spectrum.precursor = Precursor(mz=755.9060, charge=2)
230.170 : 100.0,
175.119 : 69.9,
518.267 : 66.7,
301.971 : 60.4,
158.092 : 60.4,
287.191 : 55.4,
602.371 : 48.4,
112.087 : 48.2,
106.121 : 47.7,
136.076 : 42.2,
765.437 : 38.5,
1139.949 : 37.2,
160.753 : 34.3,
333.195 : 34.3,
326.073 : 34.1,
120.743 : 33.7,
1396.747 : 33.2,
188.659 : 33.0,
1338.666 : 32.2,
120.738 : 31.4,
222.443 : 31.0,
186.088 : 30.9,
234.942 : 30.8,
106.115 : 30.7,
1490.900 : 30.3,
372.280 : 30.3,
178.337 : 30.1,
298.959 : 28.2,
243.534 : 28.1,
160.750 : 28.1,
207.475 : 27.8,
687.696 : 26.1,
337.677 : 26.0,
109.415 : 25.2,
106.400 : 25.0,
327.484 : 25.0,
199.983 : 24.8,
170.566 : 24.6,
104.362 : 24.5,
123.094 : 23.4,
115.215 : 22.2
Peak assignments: 175.12 y1 +R | 518.27 y5 | 287.19 b1 +[+229.1629]-G | 602.37 b4 +ITT | 765.44 b5 +Y | 158.09 y1-17 | 372.28 a2 | 112.09 immonium R-17 | 136.08 immonium Y | 230.17 tag ion
Best candidate: [+229.1629]-GITTYIDNAASR, strong
Modifications: a TMT 6/10/11-plex tag on the N-terminus
Chemical formula: C62[13C]4H108N17[15N]O22
Calculated mass: 1509.7990 Da
Precursor mass error: -1.0 ppm
From protein: Nucleolar protein 6 (Mat89Ba, Q8IH00)
Protein positions: 810-821
Precursor neutral mass: 1509.797 Da
Order not shown by the fragments: I2-T4, I6-D7, N8-S11

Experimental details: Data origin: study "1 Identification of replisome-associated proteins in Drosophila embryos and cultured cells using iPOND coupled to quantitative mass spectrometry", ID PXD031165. The biological material was derived from Drosophila melanogaster. iPOND (isolation of proteins on nascent DNA) coupled to TMT quantitative proteomics was used to identify replication fork-associated proteins in post-MZT Drosophila embryos and cultured S2 cells. EdU pulse-labelled samples were compared with thymidine chase controls across biological replicates multiplexed in one TMT experiment per system. The sample: material: whole embryos; time: 3-5 h after egg laying (post-MZT); extract: iPOND streptavidin pull-down of EdU-labelled nascent chromatin; multiplexed conditions: EdU pulse and thymidine chase replicates. The sample was digested using trypsin. Fragmented using HCD.